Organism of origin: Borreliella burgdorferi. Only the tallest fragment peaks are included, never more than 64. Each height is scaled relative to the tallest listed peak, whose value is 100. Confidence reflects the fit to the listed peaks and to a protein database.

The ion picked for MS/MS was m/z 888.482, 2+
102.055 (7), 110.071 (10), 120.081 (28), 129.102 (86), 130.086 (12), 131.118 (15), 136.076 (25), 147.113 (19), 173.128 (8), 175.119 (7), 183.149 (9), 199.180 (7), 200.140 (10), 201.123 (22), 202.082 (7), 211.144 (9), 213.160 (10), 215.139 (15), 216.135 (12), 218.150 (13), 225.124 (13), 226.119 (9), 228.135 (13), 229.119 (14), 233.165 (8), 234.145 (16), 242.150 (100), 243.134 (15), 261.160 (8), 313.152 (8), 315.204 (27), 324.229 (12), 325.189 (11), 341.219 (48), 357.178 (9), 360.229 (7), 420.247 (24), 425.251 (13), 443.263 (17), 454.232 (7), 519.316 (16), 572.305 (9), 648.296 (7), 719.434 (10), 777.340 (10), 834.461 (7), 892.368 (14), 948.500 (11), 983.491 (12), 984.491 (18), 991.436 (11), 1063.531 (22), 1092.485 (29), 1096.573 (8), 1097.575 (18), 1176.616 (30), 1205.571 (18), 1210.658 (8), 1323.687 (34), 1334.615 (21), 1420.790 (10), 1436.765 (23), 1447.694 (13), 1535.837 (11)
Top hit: IQN(+0.98)PLLIGYFSDVPAK (confidence 0.98)
Formula: C84H130N18O24
Precursor neutral mass: 1774.949 Da
Residues whose order the peaks leave open: I1-Q2, G8-V13
Identified fragments:
y1: 147.11
y2: 218.15
y3: 315.20
y9: 983.49
y10: 1096.57
b2: 242.15
b3: 357.18
b4: 454.23
y1-H2O: 129.10
y1-NH3: 130.09
y2-H2O: 200.14
y2-NH3: 201.12
b2-NH3: 225.12
int(PLL): 324.23
Imm-F: 120.08
Imm-Y: 136.08